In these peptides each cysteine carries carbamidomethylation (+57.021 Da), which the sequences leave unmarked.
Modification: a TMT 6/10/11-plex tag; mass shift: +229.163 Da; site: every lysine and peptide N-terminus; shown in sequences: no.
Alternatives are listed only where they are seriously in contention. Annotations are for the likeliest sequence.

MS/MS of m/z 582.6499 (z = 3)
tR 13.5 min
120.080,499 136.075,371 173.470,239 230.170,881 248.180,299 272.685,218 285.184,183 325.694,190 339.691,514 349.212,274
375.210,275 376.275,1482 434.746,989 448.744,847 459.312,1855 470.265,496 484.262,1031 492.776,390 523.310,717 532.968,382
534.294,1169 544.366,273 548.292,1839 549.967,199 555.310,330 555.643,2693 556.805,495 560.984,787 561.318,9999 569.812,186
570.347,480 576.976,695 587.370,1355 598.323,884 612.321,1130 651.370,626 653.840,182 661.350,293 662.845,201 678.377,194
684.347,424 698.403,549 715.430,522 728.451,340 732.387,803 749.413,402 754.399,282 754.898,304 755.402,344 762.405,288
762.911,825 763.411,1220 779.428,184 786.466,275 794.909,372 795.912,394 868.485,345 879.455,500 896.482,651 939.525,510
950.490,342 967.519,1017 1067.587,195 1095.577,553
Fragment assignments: [(376.275, "y_1 +K"), (523.310, "y_2 +M[Oxidation]"), (651.370, "y_3 +Q"), (779.428, "y_4 +Q"), (678.377, "b_3 +RYE"), (339.691, "b_3 2+"), (749.413, "b_4 +A"), (375.210, "b_4 2+"), (896.482, "b_5 +F"), (448.744, "b_5 2+"), (967.519, "b_6 +A"), (484.262, "b_6 2+"), (1095.577, "b_7 +Q"), (548.292, "b_7 2+"), (612.321, "b_8 2+ +Q"), (459.312, "y_2-CH4SO"), (587.370, "y_3-CH4SO"), (715.430, "y_4-CH4SO"), (762.405, "y_4-NH3"), (786.466, "y_5-CH4SO"), (661.350, "b_3-NH3"), (732.387, "b_4-NH3"), (879.455, "b_5-NH3"), (950.490, "b_6-NH3"), (868.485, "a_5"), (939.525, "a_6"), (1067.587, "a_7"), (561.318, "p-CH4SO 3+"), (576.976, "p-NH3 3+"), (120.080, "F immonium"), (136.075, "Y immonium"), (230.170, "cleaved tag")]
Interpretation: RYEAFAQQM[Oxidation]K
Posterior probability: 99%
Lower-ranked matches: none found
Modifications: oxidation on M9; Chemical formula: C72[13C]8H126N18[15N]2O21S; Calculated monoisotopic mass: 1744.9336 Da; Intensity explained: 65%; Bonds covered: 7 of 9; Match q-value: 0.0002; Taxon: Chaetomium thermophilum; Observed mass: 1744.928 Da; Residues whose order the peaks leave open: R1-E3

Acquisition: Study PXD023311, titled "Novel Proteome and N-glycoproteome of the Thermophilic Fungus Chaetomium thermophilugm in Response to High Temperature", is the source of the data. The sample material stems from Thermochaetoides thermophila. The sample: strain: CGMCC 3.17990; material: mycelium; medium: CCM medium; time: 3 days growth; temperature: 30, 50 and 55 °C mixed in one TMT set; fraction: 14. The digestion used trypsin. The spectra come from Q Exactive Plus, and fragmentation was by HCD.